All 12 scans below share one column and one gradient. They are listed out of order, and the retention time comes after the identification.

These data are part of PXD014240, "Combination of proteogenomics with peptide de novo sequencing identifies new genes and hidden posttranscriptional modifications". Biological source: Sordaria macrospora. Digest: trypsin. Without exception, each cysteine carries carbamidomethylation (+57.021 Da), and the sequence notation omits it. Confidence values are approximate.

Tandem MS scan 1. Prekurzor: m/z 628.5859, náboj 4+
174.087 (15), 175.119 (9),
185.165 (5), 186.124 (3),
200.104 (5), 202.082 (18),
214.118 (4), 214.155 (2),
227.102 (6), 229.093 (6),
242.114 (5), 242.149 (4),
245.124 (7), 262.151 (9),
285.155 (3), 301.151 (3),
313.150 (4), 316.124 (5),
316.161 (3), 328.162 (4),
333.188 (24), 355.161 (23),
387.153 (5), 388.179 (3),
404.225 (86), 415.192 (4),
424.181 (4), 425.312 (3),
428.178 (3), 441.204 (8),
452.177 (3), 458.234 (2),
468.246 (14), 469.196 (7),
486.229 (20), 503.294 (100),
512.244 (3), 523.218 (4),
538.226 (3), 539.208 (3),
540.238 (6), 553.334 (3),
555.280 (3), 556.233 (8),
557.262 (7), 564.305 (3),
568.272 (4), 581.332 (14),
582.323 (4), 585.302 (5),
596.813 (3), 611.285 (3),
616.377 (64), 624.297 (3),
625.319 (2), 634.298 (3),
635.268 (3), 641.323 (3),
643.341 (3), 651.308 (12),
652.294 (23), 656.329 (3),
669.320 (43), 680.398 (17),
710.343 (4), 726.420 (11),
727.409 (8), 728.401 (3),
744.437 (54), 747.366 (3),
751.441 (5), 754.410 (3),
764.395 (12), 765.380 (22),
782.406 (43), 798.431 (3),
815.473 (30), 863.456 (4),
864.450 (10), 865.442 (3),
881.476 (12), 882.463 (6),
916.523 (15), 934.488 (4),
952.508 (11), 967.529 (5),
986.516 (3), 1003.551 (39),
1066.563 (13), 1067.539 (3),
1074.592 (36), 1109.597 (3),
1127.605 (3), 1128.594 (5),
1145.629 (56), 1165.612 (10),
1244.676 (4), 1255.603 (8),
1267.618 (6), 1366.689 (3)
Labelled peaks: y1+ = 175.119, y2+ = 262.151, y3+ = 333.188, y4+ = 404.225, y5+ = 503.294, y6+ = 616.377, y7+ = 744.437, y8+ = 815.473, y9+ = 916.523, y10+ = 1003.551, y11+ = 1074.592, y12+ = 1145.629, b2+ = 202.082, b4+ = 428.178, b5+ = 556.233, b6+ = 669.320, b7+ = 782.406, b8+ = 881.476, b9+ = 952.508, b12+ = 1267.618, b13+ = 1366.689, y2-NH3+ = 245.124, y3-NH3+ = 316.161, y7-H2O+ = 726.420, y7-NH3+ = 727.409, y10-NH3+ = 986.516, y12-H2O+ = 1127.605, y12-NH3+ = 1128.594, b5-H2O+ = 538.226, b5-NH3+ = 539.208, b6-H2O+ = 651.308, b6-NH3+ = 652.294, b7-H2O+ = 764.395, b7-NH3+ = 765.380, b8-H2O+ = 863.456, b8-NH3+ = 864.450, a2+ = 174.087, a6+ = 641.323, a7+ = 754.410, NV-CO internal = 186.124, AQ internal = 200.104, NV internal = 214.118, QL-CO internal = 214.155, PE internal = 227.102, NN internal = 229.093, QL internal = 242.149, NVA internal = 285.155, TAQ internal = 301.151, SNN internal = 316.124, NNV internal = 328.162, PEQ internal = 355.161, SNNV internal = 415.192, PEQL internal = 468.246, PEQLI internal = 581.332, PEQLIV internal = 680.398
Putative peptide: NSPEQLIVASNNVAASTAQLVAASR (prob. 0.99)
RT: 79.8 min

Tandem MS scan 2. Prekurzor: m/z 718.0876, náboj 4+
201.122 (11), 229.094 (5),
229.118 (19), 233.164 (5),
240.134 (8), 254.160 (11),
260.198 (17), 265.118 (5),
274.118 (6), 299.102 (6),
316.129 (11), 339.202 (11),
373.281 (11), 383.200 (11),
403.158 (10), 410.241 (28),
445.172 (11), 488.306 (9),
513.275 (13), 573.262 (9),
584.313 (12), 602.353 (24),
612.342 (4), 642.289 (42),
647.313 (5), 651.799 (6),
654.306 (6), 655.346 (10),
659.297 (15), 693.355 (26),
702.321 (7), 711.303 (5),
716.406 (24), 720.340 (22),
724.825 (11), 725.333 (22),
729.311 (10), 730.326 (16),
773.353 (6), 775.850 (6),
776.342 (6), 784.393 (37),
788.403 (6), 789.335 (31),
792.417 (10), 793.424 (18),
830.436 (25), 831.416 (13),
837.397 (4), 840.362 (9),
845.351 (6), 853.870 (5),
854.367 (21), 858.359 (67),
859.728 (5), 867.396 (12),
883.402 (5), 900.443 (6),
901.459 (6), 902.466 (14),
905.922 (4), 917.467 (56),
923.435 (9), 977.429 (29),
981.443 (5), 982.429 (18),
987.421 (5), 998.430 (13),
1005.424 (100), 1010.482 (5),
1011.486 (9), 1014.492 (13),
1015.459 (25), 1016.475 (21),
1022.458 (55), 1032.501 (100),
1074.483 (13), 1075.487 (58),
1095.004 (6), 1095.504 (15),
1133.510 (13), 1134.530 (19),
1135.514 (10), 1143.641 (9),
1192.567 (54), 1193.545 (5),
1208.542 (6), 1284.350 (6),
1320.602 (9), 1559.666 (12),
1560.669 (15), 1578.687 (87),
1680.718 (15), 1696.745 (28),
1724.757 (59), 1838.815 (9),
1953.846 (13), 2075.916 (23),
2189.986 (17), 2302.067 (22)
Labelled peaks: y2+ = 260.198, y3+ = 373.281, y4+ = 488.306, y5+ = 602.353, y6+ = 716.406, y7+ = 830.436, y8+ = 917.467, y9+ = 1032.501, b2+ = 254.160, b3+ = 383.200, b6+ = 642.289, b7+ = 729.311, b8+ = 858.359, b9+ = 1005.424, b10+ = 1133.510, b12++ = 724.825, b13++ = 789.335, b14+ = 1724.757, y8-NH3+ = 900.443, y9-H2O+ = 1014.492, y9-NH3+ = 1015.459, b7-H2O+ = 711.303, b8-H2O+ = 840.362, b9-H2O+ = 987.421, b11-NH3++ = 651.799, b13-H2O+ = 1559.666, b13-NH3+ = 1560.669, b14-H2O++ = 853.870, b14-NH3++ = 854.367, a9+ = 977.429, ID-CO internal = 201.122, NN internal = 229.094, ID internal = 229.118, WE internal = 316.129, WEE internal = 445.172, KWEE internal = 573.262
Putative peptide: RPESGDSEFKWEEFIDSNNNDLLK (prob. 0.99)
RT: 69.0 min

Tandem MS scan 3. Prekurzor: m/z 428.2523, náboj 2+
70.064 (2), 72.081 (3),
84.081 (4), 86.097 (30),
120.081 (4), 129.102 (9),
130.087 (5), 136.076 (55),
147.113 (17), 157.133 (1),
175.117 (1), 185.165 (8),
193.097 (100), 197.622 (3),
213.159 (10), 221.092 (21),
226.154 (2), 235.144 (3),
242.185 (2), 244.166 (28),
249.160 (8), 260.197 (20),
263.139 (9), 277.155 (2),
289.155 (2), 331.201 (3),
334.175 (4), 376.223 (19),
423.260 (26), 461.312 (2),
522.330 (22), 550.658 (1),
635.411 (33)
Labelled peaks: y1+ = 147.113, y2+ = 260.197, y3+ = 423.260, y4+ = 522.330, y5+ = 635.411, b2+ = 221.092, b3+ = 334.175, y1-H2O+ = 129.102, y1-NH3+ = 130.087, y2-H2O+ = 242.185, a2+ = 193.097, LV-CO internal = 185.165, LV internal = 213.159, VY-CO internal = 235.144, YL-CO internal = 249.160, VY internal = 263.139, YL internal = 277.155, YLV internal = 376.223, imm. V = 72.081, imm. K-NH3 = 84.081, imm. L/I = 86.097, imm. Y = 136.076
Putative peptide: GYLVYLK (prob. 0.99)
RT: 45.1 min

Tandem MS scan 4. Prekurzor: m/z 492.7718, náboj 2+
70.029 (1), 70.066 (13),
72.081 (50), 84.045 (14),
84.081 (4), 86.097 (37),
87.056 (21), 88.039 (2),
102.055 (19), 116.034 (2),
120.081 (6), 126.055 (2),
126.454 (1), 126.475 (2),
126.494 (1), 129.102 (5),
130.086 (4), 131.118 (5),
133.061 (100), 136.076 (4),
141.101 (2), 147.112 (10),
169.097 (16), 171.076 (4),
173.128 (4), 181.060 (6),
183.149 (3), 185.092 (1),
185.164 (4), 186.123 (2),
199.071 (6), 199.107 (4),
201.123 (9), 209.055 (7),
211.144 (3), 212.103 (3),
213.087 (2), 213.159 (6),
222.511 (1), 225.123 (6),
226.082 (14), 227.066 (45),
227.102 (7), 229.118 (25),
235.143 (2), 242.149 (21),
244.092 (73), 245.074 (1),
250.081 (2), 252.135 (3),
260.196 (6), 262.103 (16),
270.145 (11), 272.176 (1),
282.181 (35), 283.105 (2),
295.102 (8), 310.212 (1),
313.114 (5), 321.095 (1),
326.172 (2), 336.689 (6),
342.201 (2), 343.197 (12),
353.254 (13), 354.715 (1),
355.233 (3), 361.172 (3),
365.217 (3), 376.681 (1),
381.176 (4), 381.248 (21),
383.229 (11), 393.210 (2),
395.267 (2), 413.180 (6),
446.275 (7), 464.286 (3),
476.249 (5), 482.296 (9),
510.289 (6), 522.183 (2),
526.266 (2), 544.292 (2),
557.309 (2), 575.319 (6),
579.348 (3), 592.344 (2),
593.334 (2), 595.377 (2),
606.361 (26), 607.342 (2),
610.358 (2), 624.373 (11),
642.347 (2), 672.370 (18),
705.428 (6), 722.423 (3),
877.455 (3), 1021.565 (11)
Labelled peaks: y1+ = 133.061, y2+ = 262.103, y3+ = 361.172, y6+ = 642.347, b2+ = 242.149, b3+ = 343.197, b6+ = 624.373, y1-NH3+ = 116.034, y2-H2O+ = 244.092, y2-NH3+ = 245.074, b2-NH3+ = 225.123, b3-NH3+ = 326.172, b6-H2O+ = 606.361, b6-NH3+ = 607.342, b7-H2O+ = 705.428, PA-CO internal = 141.101, PA internal = 169.097, LV-CO internal = 185.164, TP internal = 199.107, VE-CO internal = 201.123, LV internal = 213.159, VE internal = 229.118, TPA-H2O internal = 252.135, TPA internal = 270.145, PAL internal = 282.181, LVE internal = 342.201, PALV internal = 381.248, TPAL internal = 383.229, PALVE internal = 510.289, imm. P = 70.066, imm. V = 72.081, imm. E-H2O = 84.045, imm. L/I = 86.097, imm. N = 87.056, imm. E = 102.055
Putative peptide: LQTPALVEN (prob. 0.95)
RT: 47.6 min

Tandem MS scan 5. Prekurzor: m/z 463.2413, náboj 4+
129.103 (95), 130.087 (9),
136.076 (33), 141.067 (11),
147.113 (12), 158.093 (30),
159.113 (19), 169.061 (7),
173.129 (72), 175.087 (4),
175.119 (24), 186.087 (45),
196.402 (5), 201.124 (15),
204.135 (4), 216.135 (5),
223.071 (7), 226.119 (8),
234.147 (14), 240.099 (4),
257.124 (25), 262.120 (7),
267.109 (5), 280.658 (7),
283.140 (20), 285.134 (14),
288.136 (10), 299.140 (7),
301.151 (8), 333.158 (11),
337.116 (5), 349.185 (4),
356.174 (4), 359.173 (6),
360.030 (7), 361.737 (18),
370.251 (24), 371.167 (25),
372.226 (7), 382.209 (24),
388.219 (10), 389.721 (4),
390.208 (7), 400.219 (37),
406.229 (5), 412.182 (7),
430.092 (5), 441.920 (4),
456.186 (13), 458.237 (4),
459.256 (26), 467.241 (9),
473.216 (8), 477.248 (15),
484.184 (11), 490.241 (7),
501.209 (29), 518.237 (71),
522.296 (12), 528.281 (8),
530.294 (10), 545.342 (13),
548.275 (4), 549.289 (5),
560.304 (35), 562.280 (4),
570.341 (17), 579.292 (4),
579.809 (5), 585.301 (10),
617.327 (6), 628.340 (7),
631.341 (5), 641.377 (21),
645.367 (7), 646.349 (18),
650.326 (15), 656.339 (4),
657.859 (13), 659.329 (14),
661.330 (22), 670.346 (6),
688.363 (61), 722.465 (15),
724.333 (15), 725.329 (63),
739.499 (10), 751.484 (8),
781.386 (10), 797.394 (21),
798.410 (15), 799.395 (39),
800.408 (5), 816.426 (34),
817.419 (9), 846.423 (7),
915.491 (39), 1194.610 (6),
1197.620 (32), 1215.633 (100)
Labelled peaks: y1+ = 147.113, y2+ = 234.147, y4+ = 406.229, y13++ = 617.327, b2+ = 186.087, b3+ = 257.124, b4+ = 371.167, b5+ = 518.237, y1-H2O+ = 129.103, y1-NH3+ = 130.087, y2-H2O+ = 216.135, y4-H2O+ = 388.219, y5-H2O+ = 459.256, y6-H2O+ = 560.304, y6-H2O++ = 280.658, y7-H2O+ = 631.341, y8-H2O+ = 688.363, y9-H2O+ = 816.426, y10-H2O+ = 915.491, y11-H2O++ = 522.296, y12-H2O++ = 579.809, y13-H2O+ = 1215.633, y14-H2O++ = 657.859, b2-NH3+ = 169.061, b3-NH3+ = 240.099, b5-NH3+ = 501.209, a2+ = 158.093, a5+ = 490.241, GDK internal = 301.151, ANF internal = 333.158, VGDK internal = 400.219
Putative peptide: NAANFVGDKVQGATATASK (prob. 0.99)
RT: 17.7 min

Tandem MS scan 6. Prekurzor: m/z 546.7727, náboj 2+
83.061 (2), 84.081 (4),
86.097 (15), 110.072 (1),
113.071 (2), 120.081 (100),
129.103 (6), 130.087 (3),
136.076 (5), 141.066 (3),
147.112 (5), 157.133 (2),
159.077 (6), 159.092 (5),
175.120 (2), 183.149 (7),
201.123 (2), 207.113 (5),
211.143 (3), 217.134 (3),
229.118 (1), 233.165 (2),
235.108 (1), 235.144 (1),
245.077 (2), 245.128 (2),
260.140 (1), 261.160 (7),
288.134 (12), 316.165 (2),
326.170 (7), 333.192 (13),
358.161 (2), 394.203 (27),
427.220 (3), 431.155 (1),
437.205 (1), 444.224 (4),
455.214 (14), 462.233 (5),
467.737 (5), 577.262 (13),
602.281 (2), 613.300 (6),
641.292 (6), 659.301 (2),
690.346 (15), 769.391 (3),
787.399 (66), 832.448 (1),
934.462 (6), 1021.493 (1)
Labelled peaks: y1+ = 147.112, y2+ = 333.192, y3+ = 462.233, y4+ = 577.262, y5+ = 690.346, y6+ = 787.399, y6++ = 394.203, y7+ = 934.462, y7++ = 467.737, y8+ = 1021.493, b2+ = 159.077, y1-H2O+ = 129.103, y1-NH3+ = 130.087, y2-NH3+ = 316.165, y3-H2O+ = 444.224, y6-H2O+ = 769.391, b2-H2O+ = 141.066, b3-H2O+ = 288.134, b6-H2O+ = 613.300, PL-CO internal = 183.149, LD-CO internal = 201.123, SF-CO internal = 207.113, PL internal = 211.143, FP-CO internal = 217.134, LD internal = 229.118, SF internal = 235.108, DE internal = 245.077, FP internal = 245.128, PLD internal = 326.170, LDE internal = 358.161, DEW internal = 431.155, PLDE internal = 455.214, PLDEW internal = 641.292, imm. K-NH3 = 84.081, imm. L/I = 86.097, imm. F = 120.081, imm. W = 159.092
Putative peptide: ASFPLDEWK (prob. 0.99)
RT: 55.2 min

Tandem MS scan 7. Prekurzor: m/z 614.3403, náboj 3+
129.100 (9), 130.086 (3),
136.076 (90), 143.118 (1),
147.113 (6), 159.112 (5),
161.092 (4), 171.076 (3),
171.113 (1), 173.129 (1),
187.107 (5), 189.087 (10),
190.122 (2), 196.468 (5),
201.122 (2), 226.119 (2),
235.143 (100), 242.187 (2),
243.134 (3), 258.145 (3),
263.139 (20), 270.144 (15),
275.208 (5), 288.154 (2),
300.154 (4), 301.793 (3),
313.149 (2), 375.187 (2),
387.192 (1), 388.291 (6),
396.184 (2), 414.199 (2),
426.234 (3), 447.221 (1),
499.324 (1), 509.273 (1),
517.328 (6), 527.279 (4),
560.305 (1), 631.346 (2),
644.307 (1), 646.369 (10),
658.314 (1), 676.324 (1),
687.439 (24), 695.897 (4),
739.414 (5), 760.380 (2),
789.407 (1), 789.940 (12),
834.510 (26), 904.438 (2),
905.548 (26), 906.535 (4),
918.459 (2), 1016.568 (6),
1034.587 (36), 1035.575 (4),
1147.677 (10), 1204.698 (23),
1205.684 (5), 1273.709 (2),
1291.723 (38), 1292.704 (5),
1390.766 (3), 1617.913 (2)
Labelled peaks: y1+ = 147.113, y2+ = 275.208, y3+ = 388.291, y4+ = 517.328, y6+ = 687.439, y7+ = 834.510, y8+ = 905.548, y9+ = 1034.587, y10+ = 1147.677, y11+ = 1204.698, y12+ = 1291.723, y12++ = 646.369, y13++ = 695.897, y14++ = 739.414, y15++ = 789.940, b2+ = 263.139, y1-H2O+ = 129.100, y1-NH3+ = 130.086, y4-H2O+ = 499.324, y9-H2O+ = 1016.568, y12-H2O+ = 1273.709, b7-H2O+ = 676.324, b8-H2O+ = 789.407, b9-H2O+ = 918.459, a2+ = 235.143, GL-CO internal = 143.118, SV-CO internal = 159.112, TS-CO internal = 161.092, TS-H2O internal = 171.076, GL internal = 171.113, VT-CO internal = 173.129, SV internal = 187.107, TS internal = 189.087, VT internal = 201.122, LK internal = 242.187, LE internal = 243.134, SGL internal = 258.145, VTS-H2O internal = 270.144, VTS internal = 288.154, GLE internal = 300.154, TSVS internal = 375.187, FGLE internal = 447.221, imm. Y = 136.076
Putative peptide: YVTSVSGLEAFGLELKK (prob. 0.99)
RT: 67.6 min

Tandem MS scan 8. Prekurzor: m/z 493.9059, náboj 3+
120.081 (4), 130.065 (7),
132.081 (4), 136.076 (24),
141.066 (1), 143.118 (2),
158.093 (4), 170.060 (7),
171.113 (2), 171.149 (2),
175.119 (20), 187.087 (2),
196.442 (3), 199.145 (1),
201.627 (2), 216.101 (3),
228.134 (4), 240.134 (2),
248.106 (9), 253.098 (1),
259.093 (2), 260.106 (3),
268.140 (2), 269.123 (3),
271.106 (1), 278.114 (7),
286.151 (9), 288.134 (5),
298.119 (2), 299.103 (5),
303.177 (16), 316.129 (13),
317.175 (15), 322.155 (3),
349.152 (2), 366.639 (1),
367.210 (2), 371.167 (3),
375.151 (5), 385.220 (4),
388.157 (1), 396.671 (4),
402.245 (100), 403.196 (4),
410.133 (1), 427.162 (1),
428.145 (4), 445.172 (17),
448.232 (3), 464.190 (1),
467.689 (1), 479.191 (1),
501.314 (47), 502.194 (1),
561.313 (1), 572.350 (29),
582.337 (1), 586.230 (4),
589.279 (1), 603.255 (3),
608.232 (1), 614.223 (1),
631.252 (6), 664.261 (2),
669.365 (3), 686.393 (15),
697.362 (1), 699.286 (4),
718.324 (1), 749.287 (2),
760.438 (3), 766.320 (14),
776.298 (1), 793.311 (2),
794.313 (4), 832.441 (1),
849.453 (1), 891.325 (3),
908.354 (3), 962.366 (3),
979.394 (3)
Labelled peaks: y1+ = 175.119, y2+ = 303.177, y3+ = 402.245, y3++ = 201.627, y4+ = 501.314, y5+ = 572.350, y6+ = 686.393, y7+ = 849.453, b2+ = 316.129, b3+ = 445.172, b4+ = 631.252, b5+ = 794.313, b6+ = 908.354, b7+ = 979.394, y1-NH3+ = 158.093, y2-NH3+ = 286.151, y3-NH3+ = 385.220, y6-NH3+ = 669.365, b2-H2O+ = 298.119, b3-H2O+ = 427.162, b5-H2O+ = 776.298, b6-NH3+ = 891.325, b7-NH3+ = 962.366, a2+ = 288.134, a4+ = 603.255, a5+ = 766.320, AV-CO internal = 143.118, AV internal = 171.113, VV-CO internal = 171.149, VV internal = 199.145, VQ internal = 228.134, EE internal = 259.093, YN internal = 278.114, YNA internal = 349.152, WYN internal = 464.190, EWY internal = 479.191, EEWY internal = 608.232, imm. Y = 136.076
Putative peptide: WEEWYNAVVQR (prob. 0.99)
RT: 61.2 min

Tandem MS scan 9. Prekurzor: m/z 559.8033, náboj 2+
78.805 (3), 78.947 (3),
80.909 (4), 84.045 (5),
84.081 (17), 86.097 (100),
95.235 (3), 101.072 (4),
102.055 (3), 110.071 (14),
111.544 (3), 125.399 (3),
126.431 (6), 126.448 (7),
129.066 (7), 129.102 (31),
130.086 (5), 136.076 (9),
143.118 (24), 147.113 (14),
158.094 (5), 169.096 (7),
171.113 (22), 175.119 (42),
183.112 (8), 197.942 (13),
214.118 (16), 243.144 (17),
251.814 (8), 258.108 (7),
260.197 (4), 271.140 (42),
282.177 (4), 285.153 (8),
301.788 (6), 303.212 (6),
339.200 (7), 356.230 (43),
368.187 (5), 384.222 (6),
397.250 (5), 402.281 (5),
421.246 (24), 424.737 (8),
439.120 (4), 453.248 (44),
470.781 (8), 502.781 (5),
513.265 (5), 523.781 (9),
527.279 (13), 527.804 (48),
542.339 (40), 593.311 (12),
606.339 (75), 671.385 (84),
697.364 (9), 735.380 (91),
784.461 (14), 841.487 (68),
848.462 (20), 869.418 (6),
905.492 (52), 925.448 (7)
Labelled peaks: y1+ = 175.119, y2+ = 303.212, y3+ = 402.281, y5+ = 606.339, y6+ = 735.380, y7+ = 848.462, y7++ = 424.737, y8+ = 905.492, y8++ = 453.248, y9++ = 502.781, b3+ = 214.118, b4+ = 271.140, b5+ = 384.222, b6+ = 513.265, y1-NH3+ = 158.094, y5-CH4SO+ = 542.339, y6-CH4SO+ = 671.385, y7-CH4SO+ = 784.461, y8-CH4SO+ = 841.487, y8-CH4SO++ = 421.246, y9-CH4SO++ = 470.781, a4+ = 243.144, a5+ = 356.230, p-CH4SO++ = 527.804, GL-CO internal = 143.118, GL internal = 171.113, imm. E-H2O = 84.045, imm. K-NH3 = 84.081, imm. L/I = 86.097, imm. E = 102.055
Putative peptide: GGVGLEGM[Oxidation]VKR (prob. 0.99)
RT: 11.6 min

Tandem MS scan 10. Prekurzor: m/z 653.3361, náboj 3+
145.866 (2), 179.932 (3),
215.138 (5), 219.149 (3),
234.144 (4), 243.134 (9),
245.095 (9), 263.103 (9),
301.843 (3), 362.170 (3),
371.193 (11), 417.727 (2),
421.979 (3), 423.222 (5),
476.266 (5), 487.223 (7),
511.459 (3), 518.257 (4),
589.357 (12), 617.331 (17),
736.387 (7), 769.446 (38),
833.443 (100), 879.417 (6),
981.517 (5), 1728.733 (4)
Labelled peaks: y2+ = 234.144, y4+ = 476.266, y5+ = 589.357, y6+ = 736.387, y7+ = 833.443, b2+ = 243.134, b3+ = 371.193, b4+ = 518.257, b5+ = 617.331, b7+ = 879.417, y7-CH4SO+ = 769.446, a2+ = 215.138, PM[Oxidation] internal = 245.095, FD internal = 263.103, VFD internal = 362.170, PM[Oxidation]IE internal = 487.223
Putative peptide: LEQFVFDVFPM[Oxidation]IELSK (prob. 0.99)
RT: 109.0 min

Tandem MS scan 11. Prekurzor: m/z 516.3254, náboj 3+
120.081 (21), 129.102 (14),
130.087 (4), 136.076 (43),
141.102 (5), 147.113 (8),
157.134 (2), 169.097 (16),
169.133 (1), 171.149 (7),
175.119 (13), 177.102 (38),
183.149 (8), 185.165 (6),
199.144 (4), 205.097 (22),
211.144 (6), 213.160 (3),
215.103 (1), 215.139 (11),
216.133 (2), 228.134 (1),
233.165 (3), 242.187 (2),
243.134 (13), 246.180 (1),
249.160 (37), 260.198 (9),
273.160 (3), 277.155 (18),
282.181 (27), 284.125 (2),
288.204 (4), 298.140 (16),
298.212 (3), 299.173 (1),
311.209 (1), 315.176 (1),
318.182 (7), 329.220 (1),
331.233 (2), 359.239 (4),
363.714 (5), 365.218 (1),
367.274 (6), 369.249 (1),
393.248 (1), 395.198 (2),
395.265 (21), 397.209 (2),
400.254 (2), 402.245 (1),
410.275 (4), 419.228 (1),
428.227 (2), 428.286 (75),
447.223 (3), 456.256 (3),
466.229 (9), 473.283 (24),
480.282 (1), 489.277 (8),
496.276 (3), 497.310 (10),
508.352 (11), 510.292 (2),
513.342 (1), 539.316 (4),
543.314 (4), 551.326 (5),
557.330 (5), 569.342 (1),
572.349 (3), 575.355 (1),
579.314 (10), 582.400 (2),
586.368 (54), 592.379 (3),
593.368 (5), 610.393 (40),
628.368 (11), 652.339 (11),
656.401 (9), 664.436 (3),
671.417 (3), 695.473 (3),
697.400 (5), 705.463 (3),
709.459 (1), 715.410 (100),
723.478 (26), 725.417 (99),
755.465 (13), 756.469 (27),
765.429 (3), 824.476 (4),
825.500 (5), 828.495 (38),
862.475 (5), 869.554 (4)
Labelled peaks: y1+ = 147.113, y2+ = 260.198, y3+ = 331.233, y4+ = 428.286, y5+ = 557.330, y6+ = 628.368, y7+ = 725.417, b2+ = 216.133, b5+ = 497.310, b5++ = 249.160, b6+ = 610.393, b7+ = 723.478, y1-H2O+ = 129.102, y1-NH3+ = 130.087, y2-H2O+ = 242.187, y4-H2O+ = 410.275, y5-H2O+ = 539.316, b5-NH3+ = 480.282, b6-H2O+ = 592.379, b6-NH3+ = 593.368, b7-H2O+ = 705.463, a6+ = 582.400, PIA internal = 282.181, PAE internal = 298.140, IAI internal = 298.212, PIAI internal = 395.265, VPAE internal = 397.209, PAEPA internal = 466.229, PIAII internal = 508.352, PAEPAL internal = 579.314
Putative peptide: SKPIAIIVPAEPALK (prob. 0.99)
RT: 54.6 min

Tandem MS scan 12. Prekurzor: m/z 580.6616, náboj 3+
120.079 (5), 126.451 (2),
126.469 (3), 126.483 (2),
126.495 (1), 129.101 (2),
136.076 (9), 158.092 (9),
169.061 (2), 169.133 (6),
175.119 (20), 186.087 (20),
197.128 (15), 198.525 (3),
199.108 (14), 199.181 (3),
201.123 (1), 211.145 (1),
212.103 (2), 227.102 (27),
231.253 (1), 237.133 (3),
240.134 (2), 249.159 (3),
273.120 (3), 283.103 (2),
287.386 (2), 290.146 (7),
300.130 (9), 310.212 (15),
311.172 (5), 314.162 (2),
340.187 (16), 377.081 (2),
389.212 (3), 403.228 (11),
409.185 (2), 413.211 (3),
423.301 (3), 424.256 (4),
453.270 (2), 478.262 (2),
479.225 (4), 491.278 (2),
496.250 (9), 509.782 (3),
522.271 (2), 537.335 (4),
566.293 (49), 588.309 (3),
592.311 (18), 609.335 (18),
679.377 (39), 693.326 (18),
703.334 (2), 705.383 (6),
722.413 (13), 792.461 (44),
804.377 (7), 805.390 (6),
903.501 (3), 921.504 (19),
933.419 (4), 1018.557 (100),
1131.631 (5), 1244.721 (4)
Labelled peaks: y1+ = 175.119, y2+ = 290.146, y3+ = 403.228, y4+ = 566.293, y5+ = 679.377, y6+ = 792.461, y7+ = 921.504, y8+ = 1018.557, y8++ = 509.782, y9+ = 1131.631, y10+ = 1244.721, b2+ = 186.087, b3+ = 300.130, b5+ = 496.250, b6+ = 609.335, b7+ = 722.413, y2-NH3+ = 273.120, y7-H2O+ = 903.501, b2-NH3+ = 169.061, b3-NH3+ = 283.103, b5-NH3+ = 479.225, b6-NH3+ = 592.311, a2+ = 158.092, PV-CO internal = 169.133, PV internal = 197.128, PE-CO internal = 199.108, IP internal = 211.145, NP internal = 212.103, PE internal = 227.102, PVI internal = 310.212, NPV internal = 311.172, IPE internal = 340.187, NPVI internal = 424.256, IIPE internal = 453.270, imm. Y = 136.076
Putative peptide: NANPVIIPELLYLDR (prob. 0.99)
RT: 92.1 min